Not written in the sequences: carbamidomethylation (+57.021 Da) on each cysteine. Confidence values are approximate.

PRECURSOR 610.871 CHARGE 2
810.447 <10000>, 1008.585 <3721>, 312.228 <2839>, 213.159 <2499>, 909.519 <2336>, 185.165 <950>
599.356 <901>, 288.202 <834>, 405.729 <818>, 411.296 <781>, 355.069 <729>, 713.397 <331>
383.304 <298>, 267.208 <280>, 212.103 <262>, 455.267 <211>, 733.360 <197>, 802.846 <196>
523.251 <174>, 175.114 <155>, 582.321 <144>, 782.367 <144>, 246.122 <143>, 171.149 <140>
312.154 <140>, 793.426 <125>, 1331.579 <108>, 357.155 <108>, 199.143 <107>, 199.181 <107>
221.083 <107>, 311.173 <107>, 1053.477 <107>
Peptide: VIVVPNPVDLR - near certain, 99%
Modified residues: none
Formula: C56H97N15O15
Monoisotopic mass: 1219.7289 Da
Backbone bonds with an ion: 6 of 10
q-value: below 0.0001
Measured neutral mass: 1219.727 Da
Residues the ladder does not order: V1-I2, P7-D9, L10-R11
Fragment annotation:
288.202: y2
599.356: y5
713.397: y6
810.447: y7
405.729: y7²⁺
909.519: y8
455.267: y8²⁺
1008.585: y9
213.159: b2
312.228: b3
411.296: b4
582.321: y5-NH3
793.426: y7-NH3
185.165: a2
383.304: a4
171.149: int(VV-CO)
199.143: int(VV)
212.103: int(PN)
311.173: int(VPN)
312.154: int(PVD)
523.251: int(PNPVD)

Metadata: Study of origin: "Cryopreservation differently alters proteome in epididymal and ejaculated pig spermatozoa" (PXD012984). The material is from Sus scrofa domesticus. The study compares the proteome of fresh and frozen-thawed boar spermatozoa taken from the cauda epididymis and from the ejaculate of the same boars, which differ in how well they survive freezing. Four sperm sources (fresh and frozen-thawed, epididymal and ejaculated) were quantified by SWATH with three technical replicates each. The protease used was trypsin. Source instrument: TripleTOF 5600.